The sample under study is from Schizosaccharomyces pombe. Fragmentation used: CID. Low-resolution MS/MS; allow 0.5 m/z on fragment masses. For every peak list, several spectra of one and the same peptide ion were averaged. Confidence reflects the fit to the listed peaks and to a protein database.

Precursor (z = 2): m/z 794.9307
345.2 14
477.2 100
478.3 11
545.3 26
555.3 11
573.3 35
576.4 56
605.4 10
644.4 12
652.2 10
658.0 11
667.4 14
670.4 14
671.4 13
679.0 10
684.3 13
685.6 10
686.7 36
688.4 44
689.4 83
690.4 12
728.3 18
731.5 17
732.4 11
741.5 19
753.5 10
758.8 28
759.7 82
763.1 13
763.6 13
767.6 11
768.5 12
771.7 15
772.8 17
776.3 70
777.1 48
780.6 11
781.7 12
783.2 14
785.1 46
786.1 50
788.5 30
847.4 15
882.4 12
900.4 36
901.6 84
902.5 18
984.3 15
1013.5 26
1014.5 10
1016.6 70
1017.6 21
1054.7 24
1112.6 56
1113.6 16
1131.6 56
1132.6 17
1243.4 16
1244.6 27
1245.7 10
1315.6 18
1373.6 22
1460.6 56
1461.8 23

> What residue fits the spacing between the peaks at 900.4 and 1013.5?
The observed gap, 113.1, agrees with the residue mass of leucine or isoleucine (L/I), 113.1.

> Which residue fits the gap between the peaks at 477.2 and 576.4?
The peaks are 99.2 apart, matching valine (V) with residue mass 99.1.

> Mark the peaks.
477.2 is y5, 576.4 is y6, 689.4 is y7, 788.5 is y8, 901.6 is y9, 1016.6 is y10, 1131.6 is y11, 1244.6 is y12, 1373.6 is y13, 1460.6 is y14, 345.2 is b3, 573.3 is b5, 688.4 is b6, 900.4 is b8, 1013.5 is b9, 1112.6 is b10, 555.3 is b5-H2O, 670.4 is b6-H2O, 882.4 is b8-H2O, 545.3 is a5, 786.1 is prec-H2O++, 478.3 is y5 iso1, 690.4 is y7 iso1, 902.5 is y9 iso1, 1014.5 is b9 iso1, 1017.6 is y10 iso1, 1113.6 is b10 iso1, 1132.6 is y11 iso1, 1245.7 is y12 iso1

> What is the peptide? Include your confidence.
KSEIDDIVLVGGSTR (confident, 99%)

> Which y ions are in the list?
y5, y6, y7, y8, y9, y10, y11, y12, y13 and y14.

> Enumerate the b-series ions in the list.
b3, b5, b6, b8, b9 and b10.